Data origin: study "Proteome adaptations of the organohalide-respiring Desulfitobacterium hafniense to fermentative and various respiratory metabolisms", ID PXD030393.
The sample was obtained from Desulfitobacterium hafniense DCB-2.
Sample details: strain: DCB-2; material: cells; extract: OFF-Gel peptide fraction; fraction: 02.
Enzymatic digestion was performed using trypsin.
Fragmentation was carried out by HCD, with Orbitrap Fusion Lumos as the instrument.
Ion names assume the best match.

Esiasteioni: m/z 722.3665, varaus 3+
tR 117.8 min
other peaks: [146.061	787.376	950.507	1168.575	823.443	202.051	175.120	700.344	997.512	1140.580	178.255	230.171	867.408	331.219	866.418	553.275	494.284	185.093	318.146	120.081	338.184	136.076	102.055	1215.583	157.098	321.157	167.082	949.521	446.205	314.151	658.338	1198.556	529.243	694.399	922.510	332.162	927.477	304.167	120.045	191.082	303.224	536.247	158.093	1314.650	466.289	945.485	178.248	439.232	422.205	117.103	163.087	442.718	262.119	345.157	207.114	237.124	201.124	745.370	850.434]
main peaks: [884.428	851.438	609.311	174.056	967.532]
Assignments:
mz,ion
175.120,y1 +R
338.184,y2 +Y
439.232,y3 +T
553.275,y4 +N
700.344,y5 +F
787.376,y6 +S
884.428,y7 +P
442.718,y7++
997.512,y8 +L
1215.583,y9 +W(diox)
1314.650,y10 +V
331.219,b1 +(tmt)-T
494.284,b2 +Y
609.311,b3 +D
851.438,b5 +LE
950.507,b6 +V
1168.575,b7 +W(diox)
158.093,y1-NH3
321.157,y2-NH3
422.205,y3-NH3
536.247,y4-NH3
866.418,y7-H2O
867.408,y7-NH3
1198.556,y9-NH3
303.224,a1
466.289,a2
823.443,a5
922.510,a6
1140.580,a7
157.098,int PS-CO
167.082,int PS-H2O
185.093,int PS
262.119,int FN
304.167,int W(diox)L-CO
318.146,int VW(diox)
332.162,int W(diox)L
446.205,int PSFN
102.055,imm E
120.081,imm F
136.076,imm Y
230.171,intact tag
Proposed peptides:
- (tmt)-TYDLEVW(diox)LPSFNTYR (0.90)
Calculated monoisotopic mass: 2164.0680 Da | Matched intensity: 75% | Protein: Serine--tRNA ligase (serS, B8FXX3) | Location: 332-346 | Organism: Desulfitobacterium hafniense